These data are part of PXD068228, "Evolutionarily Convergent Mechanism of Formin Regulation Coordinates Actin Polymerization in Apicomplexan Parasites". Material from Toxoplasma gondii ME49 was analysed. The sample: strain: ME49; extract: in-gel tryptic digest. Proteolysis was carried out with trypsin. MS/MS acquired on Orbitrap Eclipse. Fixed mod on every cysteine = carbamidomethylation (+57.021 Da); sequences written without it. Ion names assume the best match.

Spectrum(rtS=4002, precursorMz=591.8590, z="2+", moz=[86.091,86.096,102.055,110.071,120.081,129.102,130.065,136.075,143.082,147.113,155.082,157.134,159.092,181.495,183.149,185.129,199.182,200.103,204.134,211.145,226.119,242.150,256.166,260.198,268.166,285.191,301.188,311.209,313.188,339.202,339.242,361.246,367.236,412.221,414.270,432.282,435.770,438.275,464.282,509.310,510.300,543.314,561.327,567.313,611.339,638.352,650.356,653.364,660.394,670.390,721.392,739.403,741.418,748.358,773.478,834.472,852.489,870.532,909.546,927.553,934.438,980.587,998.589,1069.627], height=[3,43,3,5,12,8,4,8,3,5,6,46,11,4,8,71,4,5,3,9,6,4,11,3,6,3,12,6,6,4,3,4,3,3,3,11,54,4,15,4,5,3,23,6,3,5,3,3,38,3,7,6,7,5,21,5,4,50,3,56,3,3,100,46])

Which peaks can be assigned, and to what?
y1 +K: 147.11
y2 +L: 260.20
y3 +T: 361.25
y4 +A: 432.28
y5 +E: 561.33
y6 +V: 660.39
y7 +L: 773.48
y8 +P: 870.53
y8++: 435.77
y9 +G: 927.55
y9++: 464.28
y10 +A: 998.59
y11 +A: 1069.63
b2 +IA: 185.13
b3 +A: 256.17
b4 +G: 313.19
y1-H2O: 129.10
y4-H2O: 414.27
y5-H2O: 543.31
y9-H2O: 909.55
y10-H2O: 980.59
a2: 157.13
a4: 285.19
int. AA: 143.08
int. GP: 155.08
int. PL-CO: 183.15
int. AAG: 200.10
int. PL: 211.15
int. AGP: 226.12
int. GPL: 268.17
int. AGPL: 339.20
int. GPLV: 367.24
int. PLVEAT: 611.34
immonium L/I: 86.10
immonium E: 102.06

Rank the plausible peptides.
IAAGPLVEATLK
Assignment confidence: firm

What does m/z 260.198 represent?
At m/z 260.198 the ion is y2, which denotes the last 2 residues (LK), charge 1+.

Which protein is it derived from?
Rhoptry protein ROP9 (ROP9, S8F3X8), residues 241 to 252.

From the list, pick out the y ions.
y1, y2, y3, y4, y5, y6, y7, y8, y9, y10 and y11.

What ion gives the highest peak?
The peak at m/z 998.589 is y10: the last 10 residues (AGPLVEATLK), charge 1+.